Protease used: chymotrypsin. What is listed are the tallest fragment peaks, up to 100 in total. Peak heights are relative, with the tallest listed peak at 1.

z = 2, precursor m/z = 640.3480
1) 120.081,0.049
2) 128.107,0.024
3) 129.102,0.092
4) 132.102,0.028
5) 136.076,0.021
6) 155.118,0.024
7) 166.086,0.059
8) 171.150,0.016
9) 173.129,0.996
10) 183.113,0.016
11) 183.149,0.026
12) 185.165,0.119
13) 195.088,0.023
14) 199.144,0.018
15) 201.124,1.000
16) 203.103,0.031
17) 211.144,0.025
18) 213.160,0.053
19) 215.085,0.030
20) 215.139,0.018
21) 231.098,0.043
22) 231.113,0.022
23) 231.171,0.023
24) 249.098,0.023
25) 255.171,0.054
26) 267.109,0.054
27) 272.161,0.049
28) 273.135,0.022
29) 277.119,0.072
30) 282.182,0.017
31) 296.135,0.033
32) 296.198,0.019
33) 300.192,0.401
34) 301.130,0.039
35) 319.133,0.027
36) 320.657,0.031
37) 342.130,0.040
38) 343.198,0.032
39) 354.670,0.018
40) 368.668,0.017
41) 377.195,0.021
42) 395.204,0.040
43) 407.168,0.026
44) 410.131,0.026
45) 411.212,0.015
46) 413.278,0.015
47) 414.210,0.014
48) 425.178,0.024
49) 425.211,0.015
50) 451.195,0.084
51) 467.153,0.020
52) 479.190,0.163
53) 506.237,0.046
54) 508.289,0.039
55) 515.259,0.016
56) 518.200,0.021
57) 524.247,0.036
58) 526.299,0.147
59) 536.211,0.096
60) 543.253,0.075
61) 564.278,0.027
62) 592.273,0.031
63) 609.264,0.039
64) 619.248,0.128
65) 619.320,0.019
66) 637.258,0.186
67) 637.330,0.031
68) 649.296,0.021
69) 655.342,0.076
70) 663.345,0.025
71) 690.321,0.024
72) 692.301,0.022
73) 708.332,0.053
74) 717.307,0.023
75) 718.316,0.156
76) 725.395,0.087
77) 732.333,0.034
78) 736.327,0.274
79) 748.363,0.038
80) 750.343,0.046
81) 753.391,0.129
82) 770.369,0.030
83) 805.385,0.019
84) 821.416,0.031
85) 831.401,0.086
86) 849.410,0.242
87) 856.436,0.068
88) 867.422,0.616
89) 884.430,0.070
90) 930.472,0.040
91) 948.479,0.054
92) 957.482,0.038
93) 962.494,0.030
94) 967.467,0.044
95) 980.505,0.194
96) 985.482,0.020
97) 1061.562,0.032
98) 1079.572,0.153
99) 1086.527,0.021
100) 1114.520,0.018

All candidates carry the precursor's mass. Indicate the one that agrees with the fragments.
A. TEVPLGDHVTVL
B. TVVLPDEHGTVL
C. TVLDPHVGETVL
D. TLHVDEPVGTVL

B - TVVLPDEHGTVL. b and y ions matched to peaks: 6 for A, 12 for B, 6 for C and 4 for D.

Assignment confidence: 99%
Peak identities: 132.102 = y1; 231.171 = y2; 526.299 = y5; 655.342 = y6; 770.369 = y7; 867.422 = y8; 980.505 = y9; 1079.572 = y10; 201.124 = b2; 300.192 = b3; 413.278 = b4; 948.479 = b9; 213.160 = y2-H2O; 508.289 = y5-H2O; 637.330 = y6-H2O; 849.410 = y8-H2O; 425.211 = y8-H2O(2+); 962.494 = y9-H2O; 1061.562 = y10-H2O; 183.113 = b2-H2O; 282.182 = b3-H2O; 930.472 = b9-H2O; 173.129 = a2; 171.150 = VV-CO internal; 183.149 = LP-CO internal; 195.088 = HG internal; 199.144 = VV internal; 211.144 = LP internal; 249.098 = EH-H2O internal; 267.109 = EH internal; 296.135 = HGT internal; 342.130 = PDE internal; 395.204 = HGTV internal; 425.178 = EHGT internal; 479.190 = PDEH internal; 536.211 = PDEHG internal; 637.258 = PDEHGT internal